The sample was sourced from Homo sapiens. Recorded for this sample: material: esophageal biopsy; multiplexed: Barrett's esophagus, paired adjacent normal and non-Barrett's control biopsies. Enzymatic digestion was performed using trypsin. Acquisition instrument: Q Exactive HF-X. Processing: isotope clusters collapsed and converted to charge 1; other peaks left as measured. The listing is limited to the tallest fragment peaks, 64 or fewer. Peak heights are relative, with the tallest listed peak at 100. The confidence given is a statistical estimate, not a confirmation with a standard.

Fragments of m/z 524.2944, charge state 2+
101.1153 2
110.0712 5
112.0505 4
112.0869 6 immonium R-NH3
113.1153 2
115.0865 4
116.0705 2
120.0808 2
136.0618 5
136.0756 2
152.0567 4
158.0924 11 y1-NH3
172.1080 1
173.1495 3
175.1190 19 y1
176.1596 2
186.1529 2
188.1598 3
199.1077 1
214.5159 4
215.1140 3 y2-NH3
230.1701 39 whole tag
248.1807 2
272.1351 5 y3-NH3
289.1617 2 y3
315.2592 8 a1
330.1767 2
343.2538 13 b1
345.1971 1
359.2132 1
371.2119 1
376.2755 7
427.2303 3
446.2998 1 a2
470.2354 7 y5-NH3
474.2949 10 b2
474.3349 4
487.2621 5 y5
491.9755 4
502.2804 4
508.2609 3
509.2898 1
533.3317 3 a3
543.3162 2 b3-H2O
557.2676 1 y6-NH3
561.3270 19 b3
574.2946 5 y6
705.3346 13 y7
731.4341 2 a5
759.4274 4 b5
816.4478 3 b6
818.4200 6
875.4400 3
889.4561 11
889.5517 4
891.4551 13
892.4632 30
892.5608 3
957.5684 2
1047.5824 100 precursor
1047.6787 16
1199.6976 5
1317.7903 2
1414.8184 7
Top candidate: [+229.1629]-LMSPTGGR
Posterior probability: 99%
Close rivals: none found
Modified residues: a TMT 6/10/11-plex tag on the N-terminus
Chemical formula: C41[13C]4H79N12[15N]O13S
Precursor error: -0.3 ppm
Intensity explained: 61%
Cleavages seen: 6 of 7
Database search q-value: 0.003
Neutral mass: 1046.574 Da
Residues whose order the peaks leave open: P4-T5